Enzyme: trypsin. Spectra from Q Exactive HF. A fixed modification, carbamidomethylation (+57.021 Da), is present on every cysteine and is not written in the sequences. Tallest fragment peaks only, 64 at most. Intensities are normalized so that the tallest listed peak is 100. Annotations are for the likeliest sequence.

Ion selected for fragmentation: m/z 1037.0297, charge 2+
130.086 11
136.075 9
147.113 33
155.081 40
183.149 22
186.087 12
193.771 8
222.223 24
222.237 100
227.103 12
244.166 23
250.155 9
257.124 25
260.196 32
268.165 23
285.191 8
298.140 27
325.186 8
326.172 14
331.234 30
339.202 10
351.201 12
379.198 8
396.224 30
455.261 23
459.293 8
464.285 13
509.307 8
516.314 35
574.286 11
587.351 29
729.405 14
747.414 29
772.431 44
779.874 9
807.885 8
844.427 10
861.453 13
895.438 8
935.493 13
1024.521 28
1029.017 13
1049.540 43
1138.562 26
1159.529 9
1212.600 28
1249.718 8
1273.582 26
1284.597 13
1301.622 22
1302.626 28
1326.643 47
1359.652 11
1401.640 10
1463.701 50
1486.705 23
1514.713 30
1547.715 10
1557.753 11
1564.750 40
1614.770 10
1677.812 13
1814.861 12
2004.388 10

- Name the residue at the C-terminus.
  It is lysine (K).

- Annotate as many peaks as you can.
  y1 = 147.11; y2 = 260.20; y3 = 331.23; y4 = 459.29; y5 = 516.31; y6 = 587.35; y8 = 772.43; y9 = 935.49; y10 = 1049.54; y11 = 1212.60; y12 = 1326.64; y13 = 1463.70; y14 = 1564.75; b2 = 155.08; b3 = 268.17; b4 = 396.22; b5 = 509.31; b7 = 747.41; b8 = 861.45; b9 = 1024.52; b10 = 1138.56; b11 = 1301.62; b13 = 1486.71; b14 = 1557.75; b15 = 1614.77; b15^2 = 807.89; y1-17 = 130.09; y14-17 = 1547.72; b3-18 = 250.16; b4-17 = 379.20; b7-18 = 729.41; b8-17 = 844.43; b11-17 = 1284.60; internal GQ = 186.09; internal GQA = 257.12; internal PIQ = 339.20; Imm-Y = 136.08; b11 13C = 1302.63

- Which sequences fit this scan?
  GPIQLTHNYNYGQAGQALK, 99%

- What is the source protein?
  chitinase (KK1_039660, A0A151R8U8), residues 153 to 171.

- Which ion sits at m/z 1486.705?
  The ion at m/z 1486.705 is b13, corresponding to the first 13 residues (GPIQLTHNYNYGQ), charge 1+.